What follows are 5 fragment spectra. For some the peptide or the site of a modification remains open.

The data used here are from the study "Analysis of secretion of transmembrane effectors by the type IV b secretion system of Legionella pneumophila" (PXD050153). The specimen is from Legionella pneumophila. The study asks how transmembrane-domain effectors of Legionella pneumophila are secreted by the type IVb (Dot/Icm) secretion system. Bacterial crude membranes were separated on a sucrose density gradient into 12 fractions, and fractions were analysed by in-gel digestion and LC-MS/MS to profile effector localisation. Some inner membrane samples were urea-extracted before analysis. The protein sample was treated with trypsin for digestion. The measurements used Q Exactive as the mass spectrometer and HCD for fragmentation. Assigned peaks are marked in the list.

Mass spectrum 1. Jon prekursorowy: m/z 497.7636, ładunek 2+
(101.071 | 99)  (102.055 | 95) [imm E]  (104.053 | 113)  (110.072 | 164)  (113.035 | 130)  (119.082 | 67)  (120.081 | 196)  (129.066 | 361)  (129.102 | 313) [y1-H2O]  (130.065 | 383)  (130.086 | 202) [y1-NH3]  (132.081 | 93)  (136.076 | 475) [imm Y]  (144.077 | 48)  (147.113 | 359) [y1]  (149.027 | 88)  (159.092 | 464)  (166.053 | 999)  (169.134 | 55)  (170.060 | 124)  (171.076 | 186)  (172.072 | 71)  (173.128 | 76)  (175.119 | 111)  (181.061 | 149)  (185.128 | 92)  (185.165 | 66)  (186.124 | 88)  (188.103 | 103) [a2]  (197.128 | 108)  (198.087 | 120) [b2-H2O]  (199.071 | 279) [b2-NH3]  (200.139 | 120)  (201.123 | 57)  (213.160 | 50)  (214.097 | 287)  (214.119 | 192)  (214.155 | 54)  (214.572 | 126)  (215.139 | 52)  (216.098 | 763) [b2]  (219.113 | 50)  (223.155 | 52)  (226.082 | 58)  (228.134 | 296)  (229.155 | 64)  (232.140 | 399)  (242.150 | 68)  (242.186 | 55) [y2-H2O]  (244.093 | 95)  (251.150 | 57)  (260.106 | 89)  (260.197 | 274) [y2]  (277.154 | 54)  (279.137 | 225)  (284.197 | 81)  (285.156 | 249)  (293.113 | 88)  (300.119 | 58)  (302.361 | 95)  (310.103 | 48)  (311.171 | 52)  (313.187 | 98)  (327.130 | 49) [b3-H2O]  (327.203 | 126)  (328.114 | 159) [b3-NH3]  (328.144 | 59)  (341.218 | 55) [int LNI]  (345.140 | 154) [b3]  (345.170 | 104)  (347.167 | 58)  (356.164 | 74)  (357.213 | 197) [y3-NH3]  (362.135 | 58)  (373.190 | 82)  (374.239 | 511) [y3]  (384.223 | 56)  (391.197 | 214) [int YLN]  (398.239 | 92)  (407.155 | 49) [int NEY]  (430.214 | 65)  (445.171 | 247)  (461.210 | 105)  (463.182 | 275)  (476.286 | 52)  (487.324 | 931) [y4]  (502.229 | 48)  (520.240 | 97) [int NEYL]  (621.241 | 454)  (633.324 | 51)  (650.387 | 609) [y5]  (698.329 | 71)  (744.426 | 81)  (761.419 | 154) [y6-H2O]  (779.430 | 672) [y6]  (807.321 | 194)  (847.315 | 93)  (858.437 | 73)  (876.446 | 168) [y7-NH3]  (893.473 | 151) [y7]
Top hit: TNEYLNIK 0.99
Mods: none
From protein: Outer membrane protein assembly factor BamB (bamB, Q5X521)
Neutral mass: 993.513 Da

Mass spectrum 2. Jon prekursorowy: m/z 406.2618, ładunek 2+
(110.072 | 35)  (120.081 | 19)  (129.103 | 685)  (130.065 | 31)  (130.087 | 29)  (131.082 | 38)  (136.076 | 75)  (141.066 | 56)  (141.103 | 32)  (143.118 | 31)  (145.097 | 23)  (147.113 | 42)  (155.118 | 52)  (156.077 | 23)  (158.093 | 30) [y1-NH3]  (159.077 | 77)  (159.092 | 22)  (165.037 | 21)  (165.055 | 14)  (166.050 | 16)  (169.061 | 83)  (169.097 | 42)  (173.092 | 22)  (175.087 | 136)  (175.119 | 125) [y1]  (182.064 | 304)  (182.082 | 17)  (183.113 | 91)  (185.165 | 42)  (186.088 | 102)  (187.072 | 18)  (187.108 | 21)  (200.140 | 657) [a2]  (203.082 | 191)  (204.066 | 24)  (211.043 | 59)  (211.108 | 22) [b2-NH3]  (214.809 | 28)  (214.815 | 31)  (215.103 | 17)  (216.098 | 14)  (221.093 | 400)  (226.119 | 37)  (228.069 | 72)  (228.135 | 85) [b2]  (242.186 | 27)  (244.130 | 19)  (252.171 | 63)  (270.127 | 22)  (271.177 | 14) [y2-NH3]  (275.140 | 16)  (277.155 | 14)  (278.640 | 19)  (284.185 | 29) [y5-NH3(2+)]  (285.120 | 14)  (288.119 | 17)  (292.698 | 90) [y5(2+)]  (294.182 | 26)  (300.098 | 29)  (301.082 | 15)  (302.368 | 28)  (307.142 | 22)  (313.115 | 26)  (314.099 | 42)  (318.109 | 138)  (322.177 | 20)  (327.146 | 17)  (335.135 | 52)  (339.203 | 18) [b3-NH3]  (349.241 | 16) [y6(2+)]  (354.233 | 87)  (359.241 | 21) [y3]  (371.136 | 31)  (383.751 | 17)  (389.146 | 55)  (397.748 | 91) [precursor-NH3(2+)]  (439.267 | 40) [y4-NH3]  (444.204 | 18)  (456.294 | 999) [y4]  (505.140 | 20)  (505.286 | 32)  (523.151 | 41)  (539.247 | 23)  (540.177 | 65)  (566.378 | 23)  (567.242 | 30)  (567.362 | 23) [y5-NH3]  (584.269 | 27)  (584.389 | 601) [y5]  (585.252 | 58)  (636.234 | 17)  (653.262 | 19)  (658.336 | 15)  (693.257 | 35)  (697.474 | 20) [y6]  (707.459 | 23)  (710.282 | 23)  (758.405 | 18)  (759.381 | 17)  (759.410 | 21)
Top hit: NIKPAIR 0.98
Mods: none
From protein: Outer membrane protein assembly factor BamB (bamB, Q5X521)
Neutral mass: 810.509 Da

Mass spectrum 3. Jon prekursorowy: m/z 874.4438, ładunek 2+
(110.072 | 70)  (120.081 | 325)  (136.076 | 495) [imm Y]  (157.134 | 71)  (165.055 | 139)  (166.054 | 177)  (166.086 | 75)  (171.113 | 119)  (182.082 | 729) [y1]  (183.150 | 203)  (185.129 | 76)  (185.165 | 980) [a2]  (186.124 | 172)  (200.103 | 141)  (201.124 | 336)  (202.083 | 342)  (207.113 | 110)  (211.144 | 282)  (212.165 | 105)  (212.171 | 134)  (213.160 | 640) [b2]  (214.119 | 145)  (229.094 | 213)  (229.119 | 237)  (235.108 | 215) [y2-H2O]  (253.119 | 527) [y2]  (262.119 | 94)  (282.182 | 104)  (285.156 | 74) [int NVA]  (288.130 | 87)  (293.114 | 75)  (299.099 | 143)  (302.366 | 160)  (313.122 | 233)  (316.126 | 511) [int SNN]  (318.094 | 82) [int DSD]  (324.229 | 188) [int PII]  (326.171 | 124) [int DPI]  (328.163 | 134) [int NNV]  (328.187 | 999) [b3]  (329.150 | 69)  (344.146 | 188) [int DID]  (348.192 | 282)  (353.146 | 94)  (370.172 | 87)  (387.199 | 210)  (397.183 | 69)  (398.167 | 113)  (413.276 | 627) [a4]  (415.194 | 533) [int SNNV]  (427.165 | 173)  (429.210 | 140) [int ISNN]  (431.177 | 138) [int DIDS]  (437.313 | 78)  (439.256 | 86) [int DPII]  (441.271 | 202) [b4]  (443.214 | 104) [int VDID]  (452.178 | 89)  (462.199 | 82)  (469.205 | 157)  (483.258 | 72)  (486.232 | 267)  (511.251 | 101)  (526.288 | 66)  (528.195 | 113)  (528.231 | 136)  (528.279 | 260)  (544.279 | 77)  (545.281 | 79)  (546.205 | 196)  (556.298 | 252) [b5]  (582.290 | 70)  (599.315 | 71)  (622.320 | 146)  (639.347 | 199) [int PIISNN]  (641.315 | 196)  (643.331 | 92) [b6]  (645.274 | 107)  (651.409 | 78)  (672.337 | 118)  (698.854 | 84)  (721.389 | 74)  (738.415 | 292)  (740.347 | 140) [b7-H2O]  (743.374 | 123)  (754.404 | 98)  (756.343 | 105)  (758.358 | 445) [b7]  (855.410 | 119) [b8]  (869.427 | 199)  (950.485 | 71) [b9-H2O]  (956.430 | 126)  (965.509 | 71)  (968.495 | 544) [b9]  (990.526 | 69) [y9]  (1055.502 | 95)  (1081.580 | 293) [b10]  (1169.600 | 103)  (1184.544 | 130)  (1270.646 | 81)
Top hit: LVDIDSDPIISNNVAY 0.99
Mods: none
From protein: Outer membrane protein assembly factor BamB (bamB, Q5X521)
Neutral mass: 1746.873 Da

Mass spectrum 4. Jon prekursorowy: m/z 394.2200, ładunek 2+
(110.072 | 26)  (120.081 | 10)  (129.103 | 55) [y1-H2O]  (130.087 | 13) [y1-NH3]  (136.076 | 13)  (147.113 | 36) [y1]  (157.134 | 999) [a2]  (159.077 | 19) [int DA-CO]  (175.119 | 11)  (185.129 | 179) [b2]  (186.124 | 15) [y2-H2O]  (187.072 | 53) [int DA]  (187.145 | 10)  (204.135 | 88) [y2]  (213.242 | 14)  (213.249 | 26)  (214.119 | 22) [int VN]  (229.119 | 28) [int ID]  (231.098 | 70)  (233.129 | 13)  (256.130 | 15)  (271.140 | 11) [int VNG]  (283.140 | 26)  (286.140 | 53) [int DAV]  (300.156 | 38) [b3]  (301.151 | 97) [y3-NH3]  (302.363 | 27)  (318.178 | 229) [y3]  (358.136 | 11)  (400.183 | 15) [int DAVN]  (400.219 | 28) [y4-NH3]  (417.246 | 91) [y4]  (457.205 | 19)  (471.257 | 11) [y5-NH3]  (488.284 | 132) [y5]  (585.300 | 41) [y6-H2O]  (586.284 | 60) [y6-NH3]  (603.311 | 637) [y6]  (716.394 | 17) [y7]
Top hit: AIDAVNGK 0.99
Mods: none
From protein: Outer membrane protein assembly factor BamB (bamB, Q5X521)
Neutral mass: 786.425 Da

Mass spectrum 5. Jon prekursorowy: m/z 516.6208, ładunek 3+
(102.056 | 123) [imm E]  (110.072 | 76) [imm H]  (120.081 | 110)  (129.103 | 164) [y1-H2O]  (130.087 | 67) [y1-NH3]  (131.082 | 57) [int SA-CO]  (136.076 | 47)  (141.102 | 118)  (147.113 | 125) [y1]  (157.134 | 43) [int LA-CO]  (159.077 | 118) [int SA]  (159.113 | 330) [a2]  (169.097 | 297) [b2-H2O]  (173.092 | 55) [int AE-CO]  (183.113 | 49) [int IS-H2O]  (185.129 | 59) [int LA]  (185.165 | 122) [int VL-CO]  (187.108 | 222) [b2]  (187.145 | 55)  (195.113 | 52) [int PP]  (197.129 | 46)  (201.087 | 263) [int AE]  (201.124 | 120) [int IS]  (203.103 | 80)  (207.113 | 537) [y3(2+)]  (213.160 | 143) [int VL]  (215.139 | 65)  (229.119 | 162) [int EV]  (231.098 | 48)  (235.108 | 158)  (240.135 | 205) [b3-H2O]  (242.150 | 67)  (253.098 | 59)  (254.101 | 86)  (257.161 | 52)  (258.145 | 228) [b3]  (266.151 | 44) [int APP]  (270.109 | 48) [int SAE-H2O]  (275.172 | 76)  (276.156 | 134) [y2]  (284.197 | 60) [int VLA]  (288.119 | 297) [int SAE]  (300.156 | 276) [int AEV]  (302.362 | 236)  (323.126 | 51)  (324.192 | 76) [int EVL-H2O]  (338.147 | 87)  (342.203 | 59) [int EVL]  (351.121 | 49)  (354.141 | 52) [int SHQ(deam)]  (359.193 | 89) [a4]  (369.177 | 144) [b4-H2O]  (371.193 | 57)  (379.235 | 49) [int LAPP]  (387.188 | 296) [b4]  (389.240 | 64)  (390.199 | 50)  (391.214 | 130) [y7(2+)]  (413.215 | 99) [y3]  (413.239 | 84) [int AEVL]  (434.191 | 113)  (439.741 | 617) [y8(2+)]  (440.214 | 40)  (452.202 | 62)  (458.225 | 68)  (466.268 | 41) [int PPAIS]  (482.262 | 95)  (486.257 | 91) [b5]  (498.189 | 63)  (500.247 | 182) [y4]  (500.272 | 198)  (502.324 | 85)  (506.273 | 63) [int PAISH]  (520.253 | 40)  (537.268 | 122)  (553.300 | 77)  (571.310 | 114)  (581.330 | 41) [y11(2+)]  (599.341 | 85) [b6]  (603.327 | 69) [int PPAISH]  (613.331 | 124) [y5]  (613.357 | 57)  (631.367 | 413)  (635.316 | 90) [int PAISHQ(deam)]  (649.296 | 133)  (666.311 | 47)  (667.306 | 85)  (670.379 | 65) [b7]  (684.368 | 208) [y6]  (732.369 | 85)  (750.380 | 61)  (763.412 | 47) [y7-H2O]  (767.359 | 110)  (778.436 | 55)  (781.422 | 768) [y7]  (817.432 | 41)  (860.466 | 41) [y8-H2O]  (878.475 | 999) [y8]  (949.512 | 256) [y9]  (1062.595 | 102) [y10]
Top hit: VSAEVLAPPAISHQ(deam)K 0.50; VSAEVLAPPALSHQ(deam)K 0.50
Neutral mass: 1546.841 Da